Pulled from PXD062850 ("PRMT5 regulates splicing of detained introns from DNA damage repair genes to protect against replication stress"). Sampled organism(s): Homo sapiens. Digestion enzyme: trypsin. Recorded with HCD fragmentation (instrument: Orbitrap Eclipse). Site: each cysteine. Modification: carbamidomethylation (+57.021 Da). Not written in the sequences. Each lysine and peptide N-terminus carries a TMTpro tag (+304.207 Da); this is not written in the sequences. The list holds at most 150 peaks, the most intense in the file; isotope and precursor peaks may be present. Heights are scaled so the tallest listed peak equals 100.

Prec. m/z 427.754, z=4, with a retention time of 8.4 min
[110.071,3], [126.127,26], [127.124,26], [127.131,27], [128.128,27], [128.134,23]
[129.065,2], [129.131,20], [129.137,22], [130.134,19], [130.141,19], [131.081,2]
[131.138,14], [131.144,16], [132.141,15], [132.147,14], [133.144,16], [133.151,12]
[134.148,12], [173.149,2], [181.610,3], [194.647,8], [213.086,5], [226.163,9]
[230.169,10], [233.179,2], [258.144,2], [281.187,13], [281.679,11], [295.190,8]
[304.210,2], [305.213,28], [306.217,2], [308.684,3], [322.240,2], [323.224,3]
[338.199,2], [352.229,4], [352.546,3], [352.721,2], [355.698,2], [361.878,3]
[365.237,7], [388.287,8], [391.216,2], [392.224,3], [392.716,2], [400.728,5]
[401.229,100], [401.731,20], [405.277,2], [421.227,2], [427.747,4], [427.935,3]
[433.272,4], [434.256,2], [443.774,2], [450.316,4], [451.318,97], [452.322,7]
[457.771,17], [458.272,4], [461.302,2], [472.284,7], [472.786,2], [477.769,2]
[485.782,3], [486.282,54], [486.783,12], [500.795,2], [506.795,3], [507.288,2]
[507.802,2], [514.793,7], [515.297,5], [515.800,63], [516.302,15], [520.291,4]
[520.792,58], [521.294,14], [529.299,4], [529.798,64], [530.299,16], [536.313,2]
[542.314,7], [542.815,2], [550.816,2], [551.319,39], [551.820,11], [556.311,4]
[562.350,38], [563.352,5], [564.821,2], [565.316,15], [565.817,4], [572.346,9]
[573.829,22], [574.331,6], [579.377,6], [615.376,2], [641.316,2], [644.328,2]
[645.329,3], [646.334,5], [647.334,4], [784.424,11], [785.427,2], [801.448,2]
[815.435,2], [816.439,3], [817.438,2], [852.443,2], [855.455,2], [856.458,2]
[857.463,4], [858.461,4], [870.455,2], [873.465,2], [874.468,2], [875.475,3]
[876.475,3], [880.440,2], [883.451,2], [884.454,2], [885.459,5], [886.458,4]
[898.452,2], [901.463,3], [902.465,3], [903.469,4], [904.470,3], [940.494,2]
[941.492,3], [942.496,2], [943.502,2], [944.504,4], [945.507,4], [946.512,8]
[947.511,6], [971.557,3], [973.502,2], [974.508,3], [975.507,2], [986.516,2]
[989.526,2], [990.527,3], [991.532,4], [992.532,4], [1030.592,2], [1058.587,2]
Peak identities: 451.318 -> y1 | 226.163 -> y1(2+) | 579.377 -> y2 | 433.272 -> b1 | 295.190 -> b2(2+) | 801.448 -> b4 | 401.229 -> b4(2+) | 457.771 -> b5(2+) | 971.557 -> b6 | 486.282 -> b6(2+) | 1058.587 -> b7 | 529.798 -> b7(2+) | 565.316 -> b8(2+) | 562.350 -> y2-NH3 | 281.679 -> y2-NH3(2+) | 551.319 -> y8-H2O(2+) | 572.346 -> b2-NH3 | 784.424 -> b4-NH3 | 392.224 -> b4-H2O(2+) | 392.716 -> b4-NH3(2+) | 477.769 -> b6-NH3(2+) | 520.792 -> b7-H2O(2+) | 556.311 -> b8-H2O(2+) | 405.277 -> a1 | 1030.592 -> a7 | 213.086 -> internal-PD | 258.144 -> internal-LGS | 305.213 -> tag ion | 126.127 -> tag reporter | 127.124 -> tag reporter | 127.131 -> tag reporter | 128.128 -> tag reporter | 128.134 -> tag reporter | 129.131 -> tag reporter | 129.137 -> tag reporter | 130.134 -> tag reporter | 130.141 -> tag reporter | 131.138 -> tag reporter | 131.144 -> tag reporter | 132.141 -> tag reporter | 132.147 -> tag reporter | 133.144 -> tag reporter | 133.151 -> tag reporter | 134.148 -> tag reporter | 306.217 -> tag ion 13C | 401.731 -> b4(2+) 13C | 452.322 -> y1 13C | 458.272 -> b5(2+) 13C | 486.783 -> b6(2+) 13C | 521.294 -> b7-H2O(2+) 13C | 530.299 -> b7(2+) 13C | 551.820 -> y8-H2O(2+) 13C | 563.352 -> y2-NH3 13C | 565.817 -> b8(2+) 13C | 785.427 -> b4-NH3 13C
Ranked matches:
#1 QRPDLGSAQK (confidence 99%)
Modifications: only the fixed ones
Elemental formula: C61[13C]14H128N18[15N]4O22
Calculated monoisotopic mass: 1706.9925 Da